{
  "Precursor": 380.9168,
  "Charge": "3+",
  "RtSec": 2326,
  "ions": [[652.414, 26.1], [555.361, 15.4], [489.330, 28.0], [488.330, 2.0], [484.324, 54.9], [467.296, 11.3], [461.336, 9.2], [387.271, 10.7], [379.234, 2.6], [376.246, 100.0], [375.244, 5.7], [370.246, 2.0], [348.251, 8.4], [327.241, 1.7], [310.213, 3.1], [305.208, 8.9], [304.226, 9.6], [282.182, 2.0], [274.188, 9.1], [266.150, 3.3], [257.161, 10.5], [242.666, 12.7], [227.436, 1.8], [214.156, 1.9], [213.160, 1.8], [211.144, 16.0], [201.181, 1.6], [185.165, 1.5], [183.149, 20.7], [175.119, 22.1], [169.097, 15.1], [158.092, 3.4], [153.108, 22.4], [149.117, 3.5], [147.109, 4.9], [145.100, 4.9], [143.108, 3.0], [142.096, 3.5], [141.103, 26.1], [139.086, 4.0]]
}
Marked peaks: 175.119 [y1], 274.188 [y2], 387.271 [y3], 484.324 [y4], 242.666 [y4²⁺], 555.361 [y5], 652.414 [y6], 376.246 [b1], 489.330 [b2], 158.092 [y1-NH3], 257.161 [y2-NH3], 370.246 [y3-NH3], 467.296 [y4-NH3], 348.251 [a1], 461.336 [a2], 375.244 [parent-NH3³⁺], 141.103 [internal-PA-CO], 169.097 [internal-PA], 183.149 [internal-LP-CO], 185.165 [internal-IV-CO], 211.144 [internal-LP], 213.160 [internal-IV], 266.150 [internal-PAP], 282.182 [internal-LPA], 310.213 [internal-PIV], 379.234 [internal-LPAP]
Likeliest peptide: (itraq8)-ALPAPIVR (secure, 99%)
PTMs: an iTRAQ 8-plex tag on the N-terminus; Theoretical neutral mass: 1139.7333 Da; Matched intensity: 85%; Backbone bonds with an ion: 7 of 7; Precursor neutral mass: 1139.729 Da

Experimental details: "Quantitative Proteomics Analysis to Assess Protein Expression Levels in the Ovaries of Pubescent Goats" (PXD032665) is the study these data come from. The sample comes from Capra hircus. The digest was prepared with trypsin. MS instrument: Q Exactive HF.